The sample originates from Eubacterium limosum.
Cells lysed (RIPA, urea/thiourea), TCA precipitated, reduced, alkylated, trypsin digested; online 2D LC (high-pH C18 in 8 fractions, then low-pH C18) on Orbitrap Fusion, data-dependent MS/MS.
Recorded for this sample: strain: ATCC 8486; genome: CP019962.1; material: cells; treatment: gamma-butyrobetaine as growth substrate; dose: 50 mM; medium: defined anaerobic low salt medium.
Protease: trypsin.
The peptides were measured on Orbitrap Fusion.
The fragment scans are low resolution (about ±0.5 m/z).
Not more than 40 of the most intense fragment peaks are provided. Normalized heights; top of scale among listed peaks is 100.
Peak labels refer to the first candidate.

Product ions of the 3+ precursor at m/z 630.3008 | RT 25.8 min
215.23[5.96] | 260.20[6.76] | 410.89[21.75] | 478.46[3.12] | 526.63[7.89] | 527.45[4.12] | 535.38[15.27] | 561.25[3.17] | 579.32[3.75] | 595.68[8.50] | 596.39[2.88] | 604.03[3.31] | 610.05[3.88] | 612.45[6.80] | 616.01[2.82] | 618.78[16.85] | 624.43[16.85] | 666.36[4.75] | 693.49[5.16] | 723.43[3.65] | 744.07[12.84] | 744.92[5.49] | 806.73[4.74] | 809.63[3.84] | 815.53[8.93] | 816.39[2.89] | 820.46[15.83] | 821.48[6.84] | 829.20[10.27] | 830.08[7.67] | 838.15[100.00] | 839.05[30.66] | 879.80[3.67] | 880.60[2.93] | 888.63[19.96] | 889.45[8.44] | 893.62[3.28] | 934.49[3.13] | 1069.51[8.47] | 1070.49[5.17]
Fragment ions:
260.20: y2
579.32: y5
666.36: y6
723.43: y7
820.46: y8
410.89: y8^2
934.49: y9
596.39: y11^2
693.49: y13^2
744.07: y14^2
809.63: y15^2
838.15: y16^2
888.63: y17^2
215.23: b2
478.46: b9^2
1069.51: b10
535.38: b10^2
612.45: b12^2
815.53: b16^2
829.20: y16-H2O^2 or y16-NH3^2
624.43: prec-H2O^3
821.48: y8 13C
1070.49: b10 13C
Suggested sequence: ITGMTGHQENPGSGFDLK, probability 0.99
Mods: none
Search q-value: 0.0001
Precursor neutral mass: 1887.881 Da